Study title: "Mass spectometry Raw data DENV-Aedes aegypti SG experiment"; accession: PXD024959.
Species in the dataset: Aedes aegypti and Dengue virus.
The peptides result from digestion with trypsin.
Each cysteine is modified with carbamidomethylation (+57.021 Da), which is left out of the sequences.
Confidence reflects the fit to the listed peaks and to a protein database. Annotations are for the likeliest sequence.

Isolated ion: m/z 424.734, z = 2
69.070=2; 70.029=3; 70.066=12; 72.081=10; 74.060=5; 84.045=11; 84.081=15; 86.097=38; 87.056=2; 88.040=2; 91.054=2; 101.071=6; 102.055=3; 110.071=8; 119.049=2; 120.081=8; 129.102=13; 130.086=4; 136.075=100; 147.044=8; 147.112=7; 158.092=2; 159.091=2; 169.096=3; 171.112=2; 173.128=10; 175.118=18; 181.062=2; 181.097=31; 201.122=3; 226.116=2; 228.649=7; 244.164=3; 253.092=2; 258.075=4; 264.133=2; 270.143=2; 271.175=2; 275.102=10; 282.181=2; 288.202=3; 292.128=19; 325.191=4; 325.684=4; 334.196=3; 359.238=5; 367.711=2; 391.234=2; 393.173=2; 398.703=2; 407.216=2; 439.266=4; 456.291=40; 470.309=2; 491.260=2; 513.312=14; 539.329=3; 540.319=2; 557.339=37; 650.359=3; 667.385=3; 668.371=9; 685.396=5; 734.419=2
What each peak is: 175.118 = y1 +R, 288.202 = y2 +I, 359.238 = y3 +A, 456.291 = y4 +P, 228.649 = y4++, 557.339 = y5 +T, 685.396 = y6 +Q, 292.128 = b2 +YQ, 393.173 = b3 +T, 158.092 = y1-NH3, 271.175 = y2-NH3, 439.266 = y4-NH3, 539.329 = y5-H2O, 667.385 = y6-H2O, 668.371 = y6-NH3, 334.196 = y6-H2O++, 275.102 = b2-NH3, 264.133 = a2, 169.096 = internal PA, 270.143 = internal TPA, 282.181 = internal PAI, 70.066 = imm P, 74.060 = imm T, 84.045 = imm Q-NH3, 86.097 = imm L/I, 101.071 = imm Q, 136.075 = imm Y
Interpretation: YQTPAIR (99%)
Modifications: none
Matched intensity: 65%
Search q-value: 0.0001
Residues whose order the peaks leave open: none